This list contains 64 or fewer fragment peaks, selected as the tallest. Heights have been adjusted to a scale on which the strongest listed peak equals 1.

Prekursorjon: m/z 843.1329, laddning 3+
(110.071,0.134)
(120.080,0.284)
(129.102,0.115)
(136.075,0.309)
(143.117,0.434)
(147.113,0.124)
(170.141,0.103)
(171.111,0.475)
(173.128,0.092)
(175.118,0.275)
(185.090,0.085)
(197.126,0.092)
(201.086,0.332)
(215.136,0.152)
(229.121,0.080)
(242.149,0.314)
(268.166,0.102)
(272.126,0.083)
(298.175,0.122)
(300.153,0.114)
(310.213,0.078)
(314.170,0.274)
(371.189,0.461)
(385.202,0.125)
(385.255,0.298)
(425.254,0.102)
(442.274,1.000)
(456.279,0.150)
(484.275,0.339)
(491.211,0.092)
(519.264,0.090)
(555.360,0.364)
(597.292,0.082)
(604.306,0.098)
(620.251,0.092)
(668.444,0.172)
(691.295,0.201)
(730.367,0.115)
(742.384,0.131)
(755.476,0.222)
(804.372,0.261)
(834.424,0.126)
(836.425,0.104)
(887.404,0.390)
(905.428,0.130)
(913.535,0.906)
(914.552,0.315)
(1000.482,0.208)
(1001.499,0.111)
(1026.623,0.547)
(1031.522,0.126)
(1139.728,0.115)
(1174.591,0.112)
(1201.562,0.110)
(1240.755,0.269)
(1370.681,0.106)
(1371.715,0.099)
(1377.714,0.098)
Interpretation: AVAELPTYEEALTILASSLLGPLR (confidence 0.99)
Mods: none
Error: -7.0 ppm
Explained intensity: 67%
Bonds covered: 14 of 23
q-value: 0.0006
Annotated peaks:
(110.071,0.134) (?)
(120.080,0.284) (?)
(129.102,0.115) (?)
(136.075,0.309) (Y immonium)
(143.117,0.434) (a2)
(147.113,0.124) (?)
(170.141,0.103) (?)
(171.111,0.475) (b2)
(173.128,0.092) (?)
(175.118,0.275) (y1)
(185.090,0.085) (?)
(197.126,0.092) (internal LT-H2O)
(201.086,0.332) (internal AE)
(215.136,0.152) (internal LT)
(229.121,0.080) (?)
(242.149,0.314) (b3)
(268.166,0.102) (internal LGP)
(272.126,0.083) (?)
(298.175,0.122) (?)
(300.153,0.114) (internal VAE)
(310.213,0.078) (?)
(314.170,0.274) (internal AEL)
(371.189,0.461) (b4)
(385.202,0.125) (?)
(385.255,0.298) (y3)
(425.254,0.102) (y4-NH3)
(442.274,1.000) (y4)
(456.279,0.150) (a5)
(484.275,0.339) (b5)
(491.211,0.092) (internal PTYE)
(519.264,0.090) (?)
(555.360,0.364) (y5)
(597.292,0.082) (?)
(604.306,0.098) (?)
(620.251,0.092) (internal PTYEE)
(668.444,0.172) (y6)
(691.295,0.201) (internal PTYEEA)
(730.367,0.115) (?)
(742.384,0.131) (?)
(755.476,0.222) (y7)
(804.372,0.261) (?)
(834.424,0.126) (?)
(836.425,0.104) (?)
(887.404,0.390) (?)
(905.428,0.130) (?)
(913.535,0.906) (y9)
(914.552,0.315) (?)
(1000.482,0.208) (?)
(1001.499,0.111) (?)
(1026.623,0.547) (y10)
(1031.522,0.126) (?)
(1139.728,0.115) (y11)
(1174.591,0.112) (?)
(1201.562,0.110) (?)
(1240.755,0.269) (y12)
(1370.681,0.106) (b13-H2O)
(1371.715,0.099) (?)
(1377.714,0.098) (?)

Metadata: Proteins were digested with trypsin. Mass spectrometer Orbitrap Exploris 480, fragmentation HCD.